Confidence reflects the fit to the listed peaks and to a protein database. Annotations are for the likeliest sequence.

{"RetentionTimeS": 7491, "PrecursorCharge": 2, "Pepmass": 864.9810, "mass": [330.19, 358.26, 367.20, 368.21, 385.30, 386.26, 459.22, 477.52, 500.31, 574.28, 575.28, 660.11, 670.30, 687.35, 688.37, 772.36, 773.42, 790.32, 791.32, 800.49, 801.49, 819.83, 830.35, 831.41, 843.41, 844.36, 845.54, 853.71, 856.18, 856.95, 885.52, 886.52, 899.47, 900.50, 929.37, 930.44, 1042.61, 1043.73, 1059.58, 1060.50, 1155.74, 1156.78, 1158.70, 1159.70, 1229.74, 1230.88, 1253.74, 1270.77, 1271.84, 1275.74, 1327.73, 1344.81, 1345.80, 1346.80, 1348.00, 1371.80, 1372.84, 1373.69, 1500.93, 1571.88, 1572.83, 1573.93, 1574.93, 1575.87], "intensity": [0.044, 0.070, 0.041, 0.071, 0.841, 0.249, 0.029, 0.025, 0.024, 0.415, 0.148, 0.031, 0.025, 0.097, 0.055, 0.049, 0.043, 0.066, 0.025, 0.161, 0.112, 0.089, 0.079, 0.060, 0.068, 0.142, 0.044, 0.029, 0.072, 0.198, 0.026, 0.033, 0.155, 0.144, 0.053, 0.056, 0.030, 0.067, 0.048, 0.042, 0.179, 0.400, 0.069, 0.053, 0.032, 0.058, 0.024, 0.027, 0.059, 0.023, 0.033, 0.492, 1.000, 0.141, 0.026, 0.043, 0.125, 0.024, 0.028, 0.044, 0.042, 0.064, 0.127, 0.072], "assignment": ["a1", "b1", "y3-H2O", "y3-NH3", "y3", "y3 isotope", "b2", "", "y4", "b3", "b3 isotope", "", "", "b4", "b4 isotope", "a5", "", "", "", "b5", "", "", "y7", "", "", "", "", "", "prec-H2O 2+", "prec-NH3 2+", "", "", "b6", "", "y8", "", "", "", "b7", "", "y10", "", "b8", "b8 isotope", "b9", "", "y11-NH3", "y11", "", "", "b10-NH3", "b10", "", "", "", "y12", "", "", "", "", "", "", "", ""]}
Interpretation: (+229.16)-QTDLLVC(+57.02)VADPLR (99%)
Modified residues: a TMT 6/10/11-plex tag on the N-terminus and carbamidomethylation on C7
Matched intensity: 53%
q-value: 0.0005
Protein match: Cobalamin synthesis protein P47K (PAPYR_6463, A0ABQ8UME8)
Residues: 795-807
Termini: one end was not made by the enzyme
Residues whose order the peaks leave open: P11-R13

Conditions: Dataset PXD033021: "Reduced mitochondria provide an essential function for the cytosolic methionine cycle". Sample: Paratrimastix pyriformis. Sample details: material: cells; tmt channels: differential centrifugation subcellular fractions (LOPIT). Proteolysis: trypsin. Setup: Orbitrap Fusion, CID. MS2 resolution: low (0.5 m/z tolerance).